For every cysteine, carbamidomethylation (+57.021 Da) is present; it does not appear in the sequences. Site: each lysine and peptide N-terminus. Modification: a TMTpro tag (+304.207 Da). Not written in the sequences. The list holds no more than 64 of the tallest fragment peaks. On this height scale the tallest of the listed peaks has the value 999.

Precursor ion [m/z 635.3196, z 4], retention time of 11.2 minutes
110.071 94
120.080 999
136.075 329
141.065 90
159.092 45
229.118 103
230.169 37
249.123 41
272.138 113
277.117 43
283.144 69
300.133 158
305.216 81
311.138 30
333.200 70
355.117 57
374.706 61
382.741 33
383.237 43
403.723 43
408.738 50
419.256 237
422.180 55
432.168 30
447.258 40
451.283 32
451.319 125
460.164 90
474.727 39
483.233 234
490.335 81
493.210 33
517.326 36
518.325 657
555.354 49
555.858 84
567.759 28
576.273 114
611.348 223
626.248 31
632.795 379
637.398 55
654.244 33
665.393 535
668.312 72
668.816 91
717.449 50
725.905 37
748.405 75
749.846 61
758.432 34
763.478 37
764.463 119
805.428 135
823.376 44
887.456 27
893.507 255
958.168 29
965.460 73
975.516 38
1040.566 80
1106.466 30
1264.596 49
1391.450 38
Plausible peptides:
1. NVFVEFYAP(ox)WCGHCK (highly likely)
Theoretical neutral mass: 2537.2481 Da
Precursor error: +0.5 ppm
Cleavages seen: 14 of 14
Protein match: Protein disulfide-isomerase (P4HB, P07237)
Protein's organism: Homo sapiens
Neutral mass: 2537.249 Da
Assigned peaks:
110.071 94 immonium H
120.080 999 immonium F
136.075 329 immonium Y
141.065 90 ?
159.092 45 immonium W
229.118 103 VE internal
230.169 37 ?
249.123 41 EF-CO internal
272.138 113 P(ox)W-CO internal
277.117 43 EF internal
283.144 69 FY-CO internal
300.133 158 P(ox)W internal
305.216 81 cleaved tag
311.138 30 FY internal
333.200 70 ?
355.117 57 CGH internal
374.706 61 y_3^2
382.741 33 ?
383.237 43 ?
403.723 43 ?
408.738 50 ?
419.256 237 b_1
422.180 55 ?
432.168 30 ?
447.258 40 ?
451.283 32 ?
451.319 125 y_1
460.164 90 P(ox)WC internal
474.727 39 ?
483.233 234 y_5^2
490.335 81 a_2
493.210 33 ?
517.326 36 ?
518.325 657 b_2
555.354 49 ?
555.858 84 ?
567.759 28 y_6-NH3^2
576.273 114 y_6^2
611.348 223 y_2
626.248 31 ?
632.795 379 y_7^2
637.398 55 a_3
654.244 33 P(ox)WCGH internal
665.393 535 b_3
668.312 72 y_8^2
668.816 91 y_8^2 isotope
717.449 50 ?
725.905 37 ?
748.405 75 y_3
749.846 61 y_9^2
758.432 34 ?
763.478 37 ?
764.463 119 b_4
805.428 135 y_4
823.376 44 y_10^2
887.456 27 ?
893.507 255 b_5
958.168 29 ?
965.460 73 y_5
975.516 38 ?
1040.566 80 b_6
1106.466 30 ?
1264.596 49 y_7
1391.450 38 ?

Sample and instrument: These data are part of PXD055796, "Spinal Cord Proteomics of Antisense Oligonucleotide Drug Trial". The biological material was derived from Homo sapiens. Recorded for this sample: run type: fraction series; material: spinal cord tissue; extract: high-pH reversed-phase peptide fraction; fraction: 25. The digesting enzyme was trypsin. Which instrument and fragmentation? Orbitrap Astral and HCD.